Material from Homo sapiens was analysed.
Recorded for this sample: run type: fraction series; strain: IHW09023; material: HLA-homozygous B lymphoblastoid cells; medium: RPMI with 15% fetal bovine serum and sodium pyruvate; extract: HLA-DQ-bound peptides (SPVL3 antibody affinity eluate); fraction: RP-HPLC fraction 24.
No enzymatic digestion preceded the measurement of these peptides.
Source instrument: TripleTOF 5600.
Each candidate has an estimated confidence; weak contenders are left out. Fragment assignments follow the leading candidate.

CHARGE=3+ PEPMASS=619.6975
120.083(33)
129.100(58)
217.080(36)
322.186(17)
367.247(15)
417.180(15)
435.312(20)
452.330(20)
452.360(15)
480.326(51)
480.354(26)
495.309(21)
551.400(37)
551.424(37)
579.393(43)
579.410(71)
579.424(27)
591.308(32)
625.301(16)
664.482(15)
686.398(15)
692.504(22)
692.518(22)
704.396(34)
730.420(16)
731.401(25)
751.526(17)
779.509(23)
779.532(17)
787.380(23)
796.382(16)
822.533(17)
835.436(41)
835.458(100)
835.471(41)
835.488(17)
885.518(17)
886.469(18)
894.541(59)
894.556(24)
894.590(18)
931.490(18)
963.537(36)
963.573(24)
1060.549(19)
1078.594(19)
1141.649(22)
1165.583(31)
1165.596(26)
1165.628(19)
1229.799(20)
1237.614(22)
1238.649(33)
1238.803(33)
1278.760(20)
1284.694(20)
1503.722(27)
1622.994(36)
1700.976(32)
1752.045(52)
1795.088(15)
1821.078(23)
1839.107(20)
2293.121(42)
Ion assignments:
y5 591.308
y6 704.396
y7 835.436
y8 963.537
y9 1078.594
y10 1165.583
y15 1700.976
b3 367.247
b4 480.326
b5 579.393
b6 692.504
b7 779.509
b8 894.541
b14 1622.994
b15 1752.045
y2-H2O 217.080
y6-H2O 686.398
y9-H2O 1060.549
a4 452.330
a5 551.400
a6 664.482
a7 751.526
Sequences that fit:
1. RPIIVISDKMLRSLES, probability 99%
Mods: none
Calculated monoisotopic mass: 1856.0554 Da
Precursor mass error: +8.2 ppm
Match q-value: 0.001
From protein: Tumor necrosis factor alpha-induced protein 3 (TNFAIP3, P21580)
Residues: 205-220
Stretches of unproven order: P2-I3, R12-L14